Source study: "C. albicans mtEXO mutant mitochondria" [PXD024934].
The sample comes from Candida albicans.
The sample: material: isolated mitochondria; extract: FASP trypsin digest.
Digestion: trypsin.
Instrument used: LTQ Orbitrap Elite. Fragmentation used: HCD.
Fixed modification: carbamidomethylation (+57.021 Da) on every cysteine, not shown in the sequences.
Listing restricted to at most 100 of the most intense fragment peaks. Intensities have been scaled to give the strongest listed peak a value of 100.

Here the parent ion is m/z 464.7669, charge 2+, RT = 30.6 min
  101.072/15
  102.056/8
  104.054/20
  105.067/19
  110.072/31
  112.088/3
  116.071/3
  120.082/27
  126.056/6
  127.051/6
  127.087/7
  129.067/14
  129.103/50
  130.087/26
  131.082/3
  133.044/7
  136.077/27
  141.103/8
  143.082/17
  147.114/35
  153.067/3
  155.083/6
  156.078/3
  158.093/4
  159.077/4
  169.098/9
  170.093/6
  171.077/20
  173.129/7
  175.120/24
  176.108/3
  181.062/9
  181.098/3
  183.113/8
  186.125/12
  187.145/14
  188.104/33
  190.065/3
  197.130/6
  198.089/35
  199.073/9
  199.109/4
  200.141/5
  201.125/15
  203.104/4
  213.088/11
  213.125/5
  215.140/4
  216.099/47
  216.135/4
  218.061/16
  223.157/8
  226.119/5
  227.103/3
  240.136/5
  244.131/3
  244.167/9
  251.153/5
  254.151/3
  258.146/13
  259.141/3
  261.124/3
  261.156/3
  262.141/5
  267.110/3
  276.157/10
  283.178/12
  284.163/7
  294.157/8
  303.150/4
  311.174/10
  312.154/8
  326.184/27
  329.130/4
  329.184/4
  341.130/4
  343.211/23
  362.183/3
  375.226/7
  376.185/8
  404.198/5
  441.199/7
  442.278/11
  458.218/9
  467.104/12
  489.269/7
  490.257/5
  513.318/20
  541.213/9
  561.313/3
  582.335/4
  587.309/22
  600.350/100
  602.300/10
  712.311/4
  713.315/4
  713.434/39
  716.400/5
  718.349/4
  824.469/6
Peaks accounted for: y1 at 175.120 | y3 at 343.211 | y4 at 442.278 | y5 at 513.318 | y6 at 600.350 | y7 at 713.434 | b2 at 216.099 | b3 at 329.184 | y1-NH3 at 158.093 | y3-NH3 at 326.184 | y6-H2O at 582.335 | b2-H2O at 198.089 | b2-NH3 at 199.073 | b3-H2O at 311.174 | b3-NH3 at 312.154 | a2 at 188.104 | int SAV-H2O at 240.136 | int SAV at 258.146 | Imm-R-NH3 at 112.088
Peptide: NTISAVPAR 99%
Molecular formula: C39H69N13O13
Calculated monoisotopic mass: 927.5138 Da
Precursor mass error: +5.9 ppm
Matched intensity: 36%
Bond coverage: 6 of 8
From protein: 1-phosphatidylinositol-4-phosphate 5-kinase (MSS4, A0A1D8PJ31)
Residues: 688-696